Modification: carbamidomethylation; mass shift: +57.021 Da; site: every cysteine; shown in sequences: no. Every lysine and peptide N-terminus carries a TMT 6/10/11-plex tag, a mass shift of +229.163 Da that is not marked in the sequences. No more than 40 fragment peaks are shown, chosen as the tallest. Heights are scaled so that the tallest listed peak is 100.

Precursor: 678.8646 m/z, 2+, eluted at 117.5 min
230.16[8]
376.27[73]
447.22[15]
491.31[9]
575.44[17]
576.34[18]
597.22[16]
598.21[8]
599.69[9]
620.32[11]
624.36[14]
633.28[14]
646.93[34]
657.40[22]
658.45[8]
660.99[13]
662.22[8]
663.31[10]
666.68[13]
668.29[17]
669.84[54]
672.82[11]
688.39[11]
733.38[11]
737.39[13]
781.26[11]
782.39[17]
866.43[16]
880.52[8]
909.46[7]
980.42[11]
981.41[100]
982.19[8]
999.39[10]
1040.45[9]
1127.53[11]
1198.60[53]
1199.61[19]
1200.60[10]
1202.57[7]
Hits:
- SCFIEDK (99%)
Modifications: only the fixed ones; Formula: C54[13C]8H99N11[15N]2O18S; Calculated mass: 1355.7161 Da; Intensity explained: 43%; Bonds covered: 6 of 6; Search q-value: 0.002; Organism: Rattus norvegicus; Termini: one end was not made by the enzyme; Order not shown by the fragments: none
Marked peaks:
230.16[8] = n/a
376.27[73] = y1
447.22[15] = n/a
491.31[9] = y2
575.44[17] = n/a
576.34[18] = n/a
597.22[16] = n/a
598.21[8] = n/a
599.69[9] = n/a
620.32[11] = y3
624.36[14] = b3
633.28[14] = n/a
646.93[34] = n/a
657.40[22] = n/a
658.45[8] = n/a
660.99[13] = n/a
662.22[8] = n/a
663.31[10] = n/a
666.68[13] = n/a
668.29[17] = n/a
669.84[54] = precursor-H2O++
672.82[11] = n/a
688.39[11] = n/a
733.38[11] = y4
737.39[13] = b4
781.26[11] = n/a
782.39[17] = n/a
866.43[16] = b5
880.52[8] = y5
909.46[7] = n/a
980.42[11] = n/a
981.41[100] = b6
982.19[8] = n/a
999.39[10] = n/a
1040.45[9] = y6
1127.53[11] = n/a
1198.60[53] = n/a
1199.61[19] = n/a
1200.60[10] = n/a
1202.57[7] = n/a

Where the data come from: Sample from Rattus norvegicus. Experimental condition: strain: Han Wistar (RjHan:WI); time: 12 weeks on diet; diet: CDAA and CSAA animals mixed in one TMT plex. Enzyme used for proteolysis: trypsin. MS/MS on Orbitrap Fusion Lumos, fragmentation by CID. The fragment scans are low resolution (about ±0.5 m/z).